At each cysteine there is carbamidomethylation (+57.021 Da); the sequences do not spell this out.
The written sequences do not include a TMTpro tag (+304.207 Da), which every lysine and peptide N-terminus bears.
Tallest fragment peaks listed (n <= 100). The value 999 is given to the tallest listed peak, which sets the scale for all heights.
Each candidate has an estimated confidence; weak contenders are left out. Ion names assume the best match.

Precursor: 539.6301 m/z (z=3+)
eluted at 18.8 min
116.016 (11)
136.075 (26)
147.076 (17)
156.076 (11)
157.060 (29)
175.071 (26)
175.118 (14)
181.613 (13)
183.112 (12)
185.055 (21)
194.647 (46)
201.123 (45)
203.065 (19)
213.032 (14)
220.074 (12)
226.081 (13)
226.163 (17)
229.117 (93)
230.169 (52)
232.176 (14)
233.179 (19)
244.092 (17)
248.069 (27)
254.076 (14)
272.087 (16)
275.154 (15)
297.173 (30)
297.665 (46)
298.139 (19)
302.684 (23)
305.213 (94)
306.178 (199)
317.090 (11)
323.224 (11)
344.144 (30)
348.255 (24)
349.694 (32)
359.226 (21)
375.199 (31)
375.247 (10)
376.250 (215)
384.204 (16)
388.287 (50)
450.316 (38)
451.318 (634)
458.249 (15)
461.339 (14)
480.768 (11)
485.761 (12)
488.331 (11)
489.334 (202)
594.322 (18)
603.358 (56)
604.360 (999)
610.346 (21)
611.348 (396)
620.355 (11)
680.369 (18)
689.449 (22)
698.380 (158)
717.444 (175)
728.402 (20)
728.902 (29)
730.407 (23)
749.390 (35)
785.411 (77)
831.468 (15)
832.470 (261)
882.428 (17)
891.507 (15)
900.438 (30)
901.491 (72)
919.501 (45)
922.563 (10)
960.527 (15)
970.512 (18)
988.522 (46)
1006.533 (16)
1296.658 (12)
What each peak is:
451.318 y1
226.163 y1(2+)
611.348 y2
306.178 y2(2+)
698.380 y3
349.694 y3(2+)
785.411 y4
900.438 y5
376.250 b1
489.334 b2
604.360 b3
717.444 b4
832.470 b5
919.501 b6
1006.533 b7
594.322 y2-NH3
297.665 y2-NH3(2+)
680.369 y3-H2O
384.204 y4-H2O(2+)
882.428 y5-H2O
901.491 b6-H2O
988.522 b7-H2O
348.255 a1
461.339 a2
689.449 a4
891.507 a6
147.076 internal SS-CO
157.060 internal SS-H2O
175.071 internal SS
185.055 internal DS-H2O
201.123 internal LD-CO
203.065 internal DS
220.074 internal SC-CO
229.117 internal LD
248.069 internal SC
344.144 internal DLD
305.213 whole tag
Leading candidate: ALDLDSSCK - almost certain, 99%
Modified residues: only the fixed ones | Chemical formula: C56[13C]14H119N13[15N]4O23S | Calculated monoisotopic mass: 1615.8737 Da | Precursor mass error: -3.2 ppm | Share of listed intensity explained: 83% | Bonds covered: 8 of 8 | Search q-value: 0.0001 | Observed mass: 1615.868 Da | Stretches of unproven order: none

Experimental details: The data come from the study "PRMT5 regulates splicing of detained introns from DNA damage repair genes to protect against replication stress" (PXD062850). Biological source: Homo sapiens. The digest was prepared with trypsin. Instrument: Orbitrap Eclipse; fragmentation: HCD.